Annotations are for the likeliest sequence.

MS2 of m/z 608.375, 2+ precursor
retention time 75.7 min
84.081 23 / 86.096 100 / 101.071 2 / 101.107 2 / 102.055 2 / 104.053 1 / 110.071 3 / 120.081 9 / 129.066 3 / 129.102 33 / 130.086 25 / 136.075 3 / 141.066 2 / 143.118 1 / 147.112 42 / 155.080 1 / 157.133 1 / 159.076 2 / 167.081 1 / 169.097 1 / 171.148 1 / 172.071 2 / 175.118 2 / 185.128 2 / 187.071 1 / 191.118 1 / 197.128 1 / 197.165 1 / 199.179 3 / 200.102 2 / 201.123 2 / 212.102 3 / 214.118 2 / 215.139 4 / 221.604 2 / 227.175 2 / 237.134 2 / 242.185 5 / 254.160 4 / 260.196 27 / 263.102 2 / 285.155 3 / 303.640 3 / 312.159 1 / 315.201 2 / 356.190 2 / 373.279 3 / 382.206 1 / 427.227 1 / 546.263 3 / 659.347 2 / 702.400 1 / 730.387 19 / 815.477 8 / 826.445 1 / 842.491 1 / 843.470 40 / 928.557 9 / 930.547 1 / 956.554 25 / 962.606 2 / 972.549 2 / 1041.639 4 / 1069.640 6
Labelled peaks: y1 +K (147.112); y2 +L (260.196); y3 +I (373.279); b2 +PR (254.160); b4 +YE (546.263); b5 +L (659.347); b6 +A (730.387); b7 +L (843.470); b8 +I (956.554); b9 +L (1069.640); y1-H2O (129.102); y1-NH3 (130.086); y2-H2O (242.185); b2-NH3 (237.134); b7-NH3 (826.445); a7 (815.477); a8 (928.557); a9 (1041.639); internal LA-CO (157.133); internal LA (185.128); internal LI-CO (199.179); internal LI (227.175); K-NH3 immonium (84.081); L/I immonium (86.096); K immonium (101.107); E immonium (102.055); Y immonium (136.075)
Hits:
1) PRYELALILK [99%]
Modifications: none
Matched intensity: 84%
Bond coverage: 7 of 9
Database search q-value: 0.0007
Protein match: Small ribosomal subunit protein bS6m (MRPS6, P82932)
Protein positions: 2-11
Protein's organism: Homo sapiens
Measured neutral mass: 1214.735 Da

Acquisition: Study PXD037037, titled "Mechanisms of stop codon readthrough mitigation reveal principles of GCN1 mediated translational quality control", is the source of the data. Organisms in this study: Caenorhabditis elegans and Homo sapiens. Digestion protease: trypsin. Spectra from Q Exactive HF, fragmentation method HCD.